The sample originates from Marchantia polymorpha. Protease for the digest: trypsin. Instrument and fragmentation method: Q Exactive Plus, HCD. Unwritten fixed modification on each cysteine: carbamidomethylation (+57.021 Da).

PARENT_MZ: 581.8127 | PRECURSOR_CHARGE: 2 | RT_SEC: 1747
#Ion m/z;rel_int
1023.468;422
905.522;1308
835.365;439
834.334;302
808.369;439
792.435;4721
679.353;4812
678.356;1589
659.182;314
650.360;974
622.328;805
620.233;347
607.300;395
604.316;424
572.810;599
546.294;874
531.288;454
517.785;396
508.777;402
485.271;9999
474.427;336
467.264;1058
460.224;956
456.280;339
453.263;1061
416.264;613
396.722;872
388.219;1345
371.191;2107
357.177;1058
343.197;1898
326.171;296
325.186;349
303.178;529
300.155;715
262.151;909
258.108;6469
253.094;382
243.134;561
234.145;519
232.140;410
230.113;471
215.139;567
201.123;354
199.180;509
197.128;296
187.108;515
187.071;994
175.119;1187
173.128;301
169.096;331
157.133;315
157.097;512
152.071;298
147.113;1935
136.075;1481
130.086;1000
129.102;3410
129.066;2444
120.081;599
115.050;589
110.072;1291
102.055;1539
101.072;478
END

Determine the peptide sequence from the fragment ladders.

The uncharged mass of the precursor at m/z 581.8127 (2+) is 1161.611 Da.

We read the y series from the C-terminus, starting from water plus a proton (19.018):
y1 147.113: +128.095 = K
y2 234.145: +87.032 = S
y4 388.219: +154.074 = maybe G + P; order not shown
y5 485.271: +97.052 = P
y6 622.328: +137.057 = H
y7 679.353: +57.025 = G
y8 792.435: +113.082 = L/I
y9 905.522: +113.087 = L/I
From the last y ion to the intact peptide (MH+): 257.10 = maybe C(+57.02) + P, or E + Q; order not shown

The b ions, taken from the N-terminus, build up from a proton (1.007):
b ion 129.066: +128.059 = maybe Q, or A + G; order not shown
b ion 258.108: +129.042 = E
b ion 371.191: +113.083 = L/I
b ion 678.356: +307.165 = residues left unassigned

So far the sequence reads [gap 128.059]ELLGHP[gap 154.074]SK, with masses in place of the unread parts. L is written for L/I.

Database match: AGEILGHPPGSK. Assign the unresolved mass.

128.059 = AG (calculated 128.059)
154.074 = PG (calculated 154.074)
The peptide's calculated mass is 1161.614 Da.

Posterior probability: 99%
Annotated peaks: 485.27 -> y5 | 258.11 -> b3 | 679.35 -> y7 | 792.44 -> y8 | 129.10 -> y1-H2O | 129.07 -> b2 | 371.19 -> b4 | 147.11 -> y1 | 343.20 -> a4 | 678.36 -> b7 | 102.06 -> E immonium | 388.22 -> y4 | 905.52 -> y9 | 110.07 -> H immonium | 453.26 -> y9^2+ | 467.26 -> y5-H2O | 130.09 -> y1-NH3 | 187.07 -> int(GE) | 650.36 -> a7 | 546.29 -> y11^2+ | 396.72 -> y8^2+ | 622.33 -> y6 | 300.16 -> int(GEI) | 572.81 -> precursor-H2O^2+ | 215.14 -> int(EI-CO) | 243.13 -> int(EI) | 234.15 -> y2 | 101.07 -> a2 | 230.11 -> a3 | 604.32 -> y6-H2O | 508.78 -> y10-H2O^2+ | 517.79 -> y10^2+